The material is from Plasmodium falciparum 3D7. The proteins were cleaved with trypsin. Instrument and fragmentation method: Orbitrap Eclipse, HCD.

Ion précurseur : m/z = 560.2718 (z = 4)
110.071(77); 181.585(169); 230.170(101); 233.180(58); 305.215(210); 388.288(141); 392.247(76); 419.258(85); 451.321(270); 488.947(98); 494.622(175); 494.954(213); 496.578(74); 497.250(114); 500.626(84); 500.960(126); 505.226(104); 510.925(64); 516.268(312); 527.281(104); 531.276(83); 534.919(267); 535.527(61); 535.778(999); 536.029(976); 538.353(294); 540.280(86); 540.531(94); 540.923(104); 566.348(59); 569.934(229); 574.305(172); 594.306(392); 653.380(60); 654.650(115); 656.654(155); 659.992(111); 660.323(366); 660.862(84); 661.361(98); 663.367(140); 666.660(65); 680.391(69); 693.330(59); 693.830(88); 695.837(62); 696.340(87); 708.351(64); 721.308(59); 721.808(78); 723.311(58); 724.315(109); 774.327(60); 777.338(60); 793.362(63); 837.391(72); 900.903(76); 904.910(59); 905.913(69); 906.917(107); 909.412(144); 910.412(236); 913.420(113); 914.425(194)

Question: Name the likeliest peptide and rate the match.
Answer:
1) (+304.21)-SSDNERGPS(+79.97)RDDSK(+304.21): 99%

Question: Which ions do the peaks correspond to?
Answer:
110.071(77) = unassigned; 181.585(169) = unassigned; 230.170(101) = unassigned; 233.180(58) = unassigned; 305.215(210) = intact tag; 388.288(141) = unassigned; 392.247(76) = b1; 419.258(85) = unassigned; 451.321(270) = y1; 488.947(98) = unassigned; 494.622(175) = unassigned; 494.954(213) = unassigned; 496.578(74) = unassigned; 497.250(114) = b6++; 500.626(84) = unassigned; 500.960(126) = unassigned; 505.226(104) = unassigned; 510.925(64) = unassigned; 516.268(312) = unassigned; 527.281(104) = unassigned; 531.276(83) = unassigned; 534.919(267) = unassigned; 535.527(61) = unassigned; 535.778(999) = parent-H3PO4++++; 536.029(976) = parent-H3PO4++++ iso1; 538.353(294) = y2; 540.280(86) = unassigned; 540.531(94) = unassigned; 540.923(104) = unassigned; 566.348(59) = unassigned; 569.934(229) = unassigned; 574.305(172) = y8-H3PO4++; 594.306(392) = b3; 653.380(60) = y3; 654.650(115) = unassigned; 656.654(155) = unassigned; 659.992(111) = unassigned; 660.323(366) = unassigned; 660.862(84) = unassigned; 661.361(98) = unassigned; 663.367(140) = unassigned; 666.660(65) = unassigned; 680.391(69) = unassigned; 693.330(59) = unassigned; 693.830(88) = unassigned; 695.837(62) = unassigned; 696.340(87) = unassigned; 708.351(64) = b4; 721.308(59) = unassigned; 721.808(78) = unassigned; 723.311(58) = unassigned; 724.315(109) = unassigned; 774.327(60) = unassigned; 777.338(60) = unassigned; 793.362(63) = unassigned; 837.391(72) = b5; 900.903(76) = unassigned; 904.910(59) = unassigned; 905.913(69) = unassigned; 906.917(107) = unassigned; 909.412(144) = unassigned; 910.412(236) = unassigned; 913.420(113) = unassigned; 914.425(194) = unassigned